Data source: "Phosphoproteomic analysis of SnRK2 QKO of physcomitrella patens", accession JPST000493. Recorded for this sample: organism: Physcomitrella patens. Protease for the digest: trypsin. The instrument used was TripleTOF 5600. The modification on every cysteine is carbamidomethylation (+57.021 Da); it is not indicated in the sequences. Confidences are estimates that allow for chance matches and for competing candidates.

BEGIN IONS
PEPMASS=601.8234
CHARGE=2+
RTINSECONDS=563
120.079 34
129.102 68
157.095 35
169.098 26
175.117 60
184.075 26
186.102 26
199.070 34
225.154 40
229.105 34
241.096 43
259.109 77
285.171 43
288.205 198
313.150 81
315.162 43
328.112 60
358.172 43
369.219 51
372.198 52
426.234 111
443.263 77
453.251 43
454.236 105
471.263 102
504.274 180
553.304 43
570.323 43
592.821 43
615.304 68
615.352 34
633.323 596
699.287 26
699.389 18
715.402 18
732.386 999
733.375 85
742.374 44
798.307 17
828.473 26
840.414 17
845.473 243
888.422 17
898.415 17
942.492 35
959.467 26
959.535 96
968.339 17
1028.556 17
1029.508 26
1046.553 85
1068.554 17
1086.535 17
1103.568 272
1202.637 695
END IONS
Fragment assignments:
175.117,y1
288.205,y2
504.274,y4
633.323,y5
732.386,y6
845.473,y7
1046.553,y9
1103.568,y10
157.095,b2
358.172,b4
471.263,b5
570.323,b6
615.304,y5-H2O
942.492,y8-NH3
1028.556,y9-H2O
1029.508,y9-NH3
1086.535,y10-NH3
453.251,b5-H2O
454.236,b5-NH3
553.304,b6-NH3
898.415,b9-NH3
129.102,a2
443.263,a5
592.821,precursor-H2O++
1202.637,precursor
Top hit: VGSNLVESEIR (0.99)
Mods: none; Molecular formula: C50H87N15O19; Matched intensity: 77%; Precursor neutral mass: 1201.632 Da